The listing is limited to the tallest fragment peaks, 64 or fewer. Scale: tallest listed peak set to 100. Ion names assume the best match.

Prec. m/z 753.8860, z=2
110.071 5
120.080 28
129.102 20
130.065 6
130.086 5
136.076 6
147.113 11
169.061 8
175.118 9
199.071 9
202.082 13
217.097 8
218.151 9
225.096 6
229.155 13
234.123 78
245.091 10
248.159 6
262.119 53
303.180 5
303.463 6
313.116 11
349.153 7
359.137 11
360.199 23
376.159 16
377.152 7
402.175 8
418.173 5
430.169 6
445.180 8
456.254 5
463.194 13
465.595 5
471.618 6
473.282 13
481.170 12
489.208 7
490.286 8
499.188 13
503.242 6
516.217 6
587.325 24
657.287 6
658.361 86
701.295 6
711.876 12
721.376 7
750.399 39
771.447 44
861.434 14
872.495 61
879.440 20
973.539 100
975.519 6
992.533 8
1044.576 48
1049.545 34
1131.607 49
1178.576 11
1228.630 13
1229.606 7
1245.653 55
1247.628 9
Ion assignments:
  973.54 y9
  658.36 y6
  234.12 a2
  872.50 y8
  1245.65 y12
  262.12 b2
  1131.61 y11
  1044.58 y10
  771.45 y7
  120.08 immonium F
  587.33 y5
  360.20 y3
  376.16 b3
  202.08 int NS
  1228.63 y12-NH3
  473.28 y4
  463.19 b4
  359.14 b3-NH3
  245.09 b2-NH3
  175.12 y1
  445.18 b4-H2O
  349.15 int FNS
  516.22 b5-H2O
  456.25 y4-NH3
  303.18 y2
Proposed peptides: {"NFNSATTIANLGQR": "confident"}
Modified residues: none | Calculated monoisotopic mass: 1505.7587 Da | Mass error: -0.8 ppm | Bonds covered: 12 of 13 | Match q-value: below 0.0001 | Protein match: YIEGIA domain-containing protein (BATR1942_09300, A0ABN3ZDC6) | Position in protein: 206-219 | Neutral mass: 1505.757 Da
Probably co-isolated: EGGSEGIEPYLETK (2+), giving y1 147.11, y2 248.16, y4 490.29, y6 750.40, y7 879.44, y8 992.53, y9 1049.55

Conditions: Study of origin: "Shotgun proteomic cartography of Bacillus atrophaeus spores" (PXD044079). The sample comes from Bacillus atrophaeus ATCC 9372. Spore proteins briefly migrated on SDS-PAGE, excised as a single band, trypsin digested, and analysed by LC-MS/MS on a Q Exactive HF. Sample conditions: strain: ATCC 9372; material: spores; extract: SDS-PAGE single band, trypsin digest. Proteins were cut into peptides with trypsin. Spectra were acquired on Q Exactive HF.